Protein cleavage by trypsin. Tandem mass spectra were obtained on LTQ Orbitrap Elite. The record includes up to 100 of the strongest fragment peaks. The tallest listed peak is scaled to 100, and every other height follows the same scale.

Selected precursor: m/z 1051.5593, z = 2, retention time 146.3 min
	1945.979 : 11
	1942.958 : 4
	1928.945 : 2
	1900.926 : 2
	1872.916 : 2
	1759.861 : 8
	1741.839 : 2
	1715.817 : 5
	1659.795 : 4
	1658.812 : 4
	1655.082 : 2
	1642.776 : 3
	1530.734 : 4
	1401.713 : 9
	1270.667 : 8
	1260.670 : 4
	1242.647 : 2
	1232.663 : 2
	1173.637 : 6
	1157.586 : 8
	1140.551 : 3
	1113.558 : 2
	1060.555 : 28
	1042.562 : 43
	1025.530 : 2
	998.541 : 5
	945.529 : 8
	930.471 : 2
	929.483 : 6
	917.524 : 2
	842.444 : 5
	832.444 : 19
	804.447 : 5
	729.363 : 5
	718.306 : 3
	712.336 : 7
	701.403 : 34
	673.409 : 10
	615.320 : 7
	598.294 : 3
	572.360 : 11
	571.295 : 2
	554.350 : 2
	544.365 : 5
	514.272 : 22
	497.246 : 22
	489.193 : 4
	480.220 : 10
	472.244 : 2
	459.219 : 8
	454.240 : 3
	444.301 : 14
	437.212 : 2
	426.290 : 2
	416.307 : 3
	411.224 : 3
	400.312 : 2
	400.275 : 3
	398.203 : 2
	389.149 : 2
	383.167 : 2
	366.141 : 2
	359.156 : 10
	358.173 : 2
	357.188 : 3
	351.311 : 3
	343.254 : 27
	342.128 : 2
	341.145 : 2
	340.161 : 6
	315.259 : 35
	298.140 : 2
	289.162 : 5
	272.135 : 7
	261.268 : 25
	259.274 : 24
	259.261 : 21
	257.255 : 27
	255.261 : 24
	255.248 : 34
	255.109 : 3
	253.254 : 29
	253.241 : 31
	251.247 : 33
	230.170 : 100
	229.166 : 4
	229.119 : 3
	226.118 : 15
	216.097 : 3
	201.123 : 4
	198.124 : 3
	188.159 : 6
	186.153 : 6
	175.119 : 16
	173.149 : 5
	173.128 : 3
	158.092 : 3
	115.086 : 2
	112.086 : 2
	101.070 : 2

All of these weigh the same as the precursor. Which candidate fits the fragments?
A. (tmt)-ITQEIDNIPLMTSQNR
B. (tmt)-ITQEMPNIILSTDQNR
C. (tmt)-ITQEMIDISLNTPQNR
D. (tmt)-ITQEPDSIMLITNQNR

(tmt)-ITQEMIDISLNTPQNR, choice C.

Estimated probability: 0.99
Peak assignments: 101.07 is immonium Q, 112.09 is immonium R-NH3, 158.09 is y1-NH3, 173.13 is internal IS-CO, 175.12 is y1, 198.12 is internal PQ-CO, 201.12 is internal IS, 216.10 is internal NT, 226.12 is internal PQ, 229.12 is internal ID, 230.17 is cleaved tag, 272.14 is y2-NH3, 289.16 is y2, 315.26 is a1, 340.16 is internal PQN, 341.15 is internal TQE-H2O, 343.25 is b1, 359.16 is internal TQE, 389.15 is internal QEM, 416.31 is a2, 426.29 is b2-H2O, 444.30 is b2, 497.25 is y4-NH3, 514.27 is y4, 544.37 is a3, 554.35 is b3-H2O, 572.36 is b3, 598.29 is y5-NH3, 615.32 is y5, 673.41 is a4, 701.40 is b4, 712.34 is y6-NH3, 729.36 is y6, 804.45 is a5, 832.44 is b5, 842.44 is y7, 929.48 is y8, 945.53 is b6, 1025.53 is y9-NH3, 1042.56 is y9, 1060.56 is b7, 1157.59 is y10, 1173.64 is b8, 1260.67 is b9, 1270.67 is y11, 1401.71 is y12, 1658.81 is y14, 1741.84 is y15-H2O, 1759.86 is y15